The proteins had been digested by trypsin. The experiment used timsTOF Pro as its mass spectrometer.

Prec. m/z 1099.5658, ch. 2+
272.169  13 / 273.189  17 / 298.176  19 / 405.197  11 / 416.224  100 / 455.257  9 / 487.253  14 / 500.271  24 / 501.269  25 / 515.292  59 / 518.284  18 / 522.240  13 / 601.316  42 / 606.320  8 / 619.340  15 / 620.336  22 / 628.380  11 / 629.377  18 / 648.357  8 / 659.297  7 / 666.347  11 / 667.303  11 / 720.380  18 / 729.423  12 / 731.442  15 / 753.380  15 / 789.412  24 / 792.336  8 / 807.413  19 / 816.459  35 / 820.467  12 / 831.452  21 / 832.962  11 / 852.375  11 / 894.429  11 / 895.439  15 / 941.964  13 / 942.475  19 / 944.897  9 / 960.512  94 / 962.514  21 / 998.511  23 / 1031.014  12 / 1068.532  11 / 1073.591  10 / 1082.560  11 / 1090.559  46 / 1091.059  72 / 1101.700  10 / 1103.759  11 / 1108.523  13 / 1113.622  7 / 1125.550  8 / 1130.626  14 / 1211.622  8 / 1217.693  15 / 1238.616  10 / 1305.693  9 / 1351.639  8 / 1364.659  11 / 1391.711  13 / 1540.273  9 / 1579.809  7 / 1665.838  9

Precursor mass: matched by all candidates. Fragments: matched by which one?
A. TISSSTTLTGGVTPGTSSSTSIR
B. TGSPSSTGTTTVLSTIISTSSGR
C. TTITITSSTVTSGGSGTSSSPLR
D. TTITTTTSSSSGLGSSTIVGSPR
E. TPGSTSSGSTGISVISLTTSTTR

Pick D, TTITTTTSSSSGLGSSTIVGSPR.

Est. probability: 99%
Matched peaks: 272.17 -> y_2 | 298.18 -> b_3-H2O | 405.20 -> internal-TTTT | 416.22 -> y_4 | 500.27 -> b_5-H2O | 515.29 -> y_5 | 518.28 -> b_5 | 601.32 -> b_6-H2O | 619.34 -> b_6 | 628.38 -> y_6 | 720.38 -> b_7 | 729.42 -> y_7 | 789.41 -> b_8-H2O | 807.41 -> b_8 | 816.46 -> y_8 | 894.43 -> b_9 | 941.96 -> y_20++ | 960.51 -> y_10 | 998.51 -> y_21++ | 1073.59 -> y_11 | 1090.56 -> p-H2O++ | 1091.06 -> p-NH3++ | 1130.63 -> y_12 | 1238.62 -> b_13 | 1364.66 -> b_15-H2O | 1391.71 -> y_15 | 1579.81 -> y_17 | 1665.84 -> b_18-H2O